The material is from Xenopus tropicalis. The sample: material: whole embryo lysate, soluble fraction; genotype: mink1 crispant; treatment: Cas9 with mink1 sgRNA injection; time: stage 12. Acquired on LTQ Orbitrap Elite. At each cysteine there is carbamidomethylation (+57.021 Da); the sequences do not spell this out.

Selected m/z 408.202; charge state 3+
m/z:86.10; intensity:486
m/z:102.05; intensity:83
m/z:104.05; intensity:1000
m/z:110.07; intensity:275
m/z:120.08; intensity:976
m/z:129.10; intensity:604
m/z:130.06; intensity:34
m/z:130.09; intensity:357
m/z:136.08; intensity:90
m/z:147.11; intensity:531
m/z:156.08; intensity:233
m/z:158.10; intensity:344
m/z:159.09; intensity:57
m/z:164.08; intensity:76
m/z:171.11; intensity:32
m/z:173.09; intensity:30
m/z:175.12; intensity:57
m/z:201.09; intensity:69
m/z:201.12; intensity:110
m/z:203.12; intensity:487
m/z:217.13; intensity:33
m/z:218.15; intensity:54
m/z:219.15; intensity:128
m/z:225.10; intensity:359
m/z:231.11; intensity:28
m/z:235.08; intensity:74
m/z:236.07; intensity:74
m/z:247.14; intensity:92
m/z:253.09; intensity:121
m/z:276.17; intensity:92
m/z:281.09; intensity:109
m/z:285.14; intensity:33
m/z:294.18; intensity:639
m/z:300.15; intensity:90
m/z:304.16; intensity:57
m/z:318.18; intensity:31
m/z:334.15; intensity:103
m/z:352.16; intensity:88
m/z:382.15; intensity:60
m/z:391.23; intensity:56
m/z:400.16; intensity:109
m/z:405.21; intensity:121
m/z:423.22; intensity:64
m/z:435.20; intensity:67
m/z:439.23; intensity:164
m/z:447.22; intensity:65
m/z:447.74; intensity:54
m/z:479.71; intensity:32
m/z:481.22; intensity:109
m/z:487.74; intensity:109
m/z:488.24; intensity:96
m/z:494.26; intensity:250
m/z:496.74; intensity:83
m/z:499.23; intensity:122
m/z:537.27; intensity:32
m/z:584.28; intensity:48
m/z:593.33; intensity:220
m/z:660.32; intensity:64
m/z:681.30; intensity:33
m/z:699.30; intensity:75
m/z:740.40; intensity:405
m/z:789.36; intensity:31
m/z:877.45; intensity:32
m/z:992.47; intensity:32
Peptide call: MVN[+0.9840]HFVAEFK (confident)
PTMs: deamidation on N3 | Formula: C57H83N13O15S | Calculated monoisotopic mass: 1221.5852 Da | Observed mass: 1221.584 Da
Peak assignments:
m/z:86.10; intensity:486; assignment:unassigned
m/z:102.05; intensity:83; assignment:imm E
m/z:104.05; intensity:1000; assignment:imm M
m/z:110.07; intensity:275; assignment:imm H
m/z:120.08; intensity:976; assignment:imm F
m/z:129.10; intensity:604; assignment:y1-H2O
m/z:130.06; intensity:34; assignment:unassigned
m/z:130.09; intensity:357; assignment:y1-NH3
m/z:136.08; intensity:90; assignment:unassigned
m/z:147.11; intensity:531; assignment:y1
m/z:156.08; intensity:233; assignment:unassigned
m/z:158.10; intensity:344; assignment:unassigned
m/z:159.09; intensity:57; assignment:unassigned
m/z:164.08; intensity:76; assignment:unassigned
m/z:171.11; intensity:32; assignment:internal VA
m/z:173.09; intensity:30; assignment:internal AE-CO
m/z:175.12; intensity:57; assignment:unassigned
m/z:201.09; intensity:69; assignment:internal AE
m/z:201.12; intensity:110; assignment:unassigned
m/z:203.12; intensity:487; assignment:a2
m/z:217.13; intensity:33; assignment:unassigned
m/z:218.15; intensity:54; assignment:unassigned
m/z:219.15; intensity:128; assignment:internal FV-CO
m/z:225.10; intensity:359; assignment:internal N[+0.9840]H-CO
m/z:231.11; intensity:28; assignment:b2
m/z:235.08; intensity:74; assignment:unassigned
m/z:236.07; intensity:74; assignment:unassigned
m/z:247.14; intensity:92; assignment:internal FV
m/z:253.09; intensity:121; assignment:internal N[+0.9840]H
m/z:276.17; intensity:92; assignment:y2-H2O
m/z:281.09; intensity:109; assignment:unassigned
m/z:285.14; intensity:33; assignment:internal HF
m/z:294.18; intensity:639; assignment:y2
m/z:300.15; intensity:90; assignment:internal VAE
m/z:304.16; intensity:57; assignment:unassigned
m/z:318.18; intensity:31; assignment:internal FVA
m/z:334.15; intensity:103; assignment:unassigned
m/z:352.16; intensity:88; assignment:internal VN[+0.9840]H
m/z:382.15; intensity:60; assignment:unassigned
m/z:391.23; intensity:56; assignment:unassigned
m/z:400.16; intensity:109; assignment:internal N[+0.9840]HF
m/z:405.21; intensity:121; assignment:y3-H2O
m/z:423.22; intensity:64; assignment:y3
m/z:435.20; intensity:67; assignment:unassigned
m/z:439.23; intensity:164; assignment:y7++
m/z:447.22; intensity:65; assignment:internal FVAE
m/z:447.74; intensity:54; assignment:unassigned
m/z:479.71; intensity:32; assignment:unassigned
m/z:481.22; intensity:109; assignment:unassigned
m/z:487.74; intensity:109; assignment:y8-H2O++
m/z:488.24; intensity:96; assignment:y8-NH3++
m/z:494.26; intensity:250; assignment:y4
m/z:496.74; intensity:83; assignment:y8++
m/z:499.23; intensity:122; assignment:internal VN[+0.9840]HF
m/z:537.27; intensity:32; assignment:y9-H2O++
m/z:584.28; intensity:48; assignment:unassigned
m/z:593.33; intensity:220; assignment:y5
m/z:660.32; intensity:64; assignment:unassigned
m/z:681.30; intensity:33; assignment:unassigned
m/z:699.30; intensity:75; assignment:unassigned
m/z:740.40; intensity:405; assignment:y6
m/z:789.36; intensity:31; assignment:unassigned
m/z:877.45; intensity:32; assignment:y7
m/z:992.47; intensity:32; assignment:y8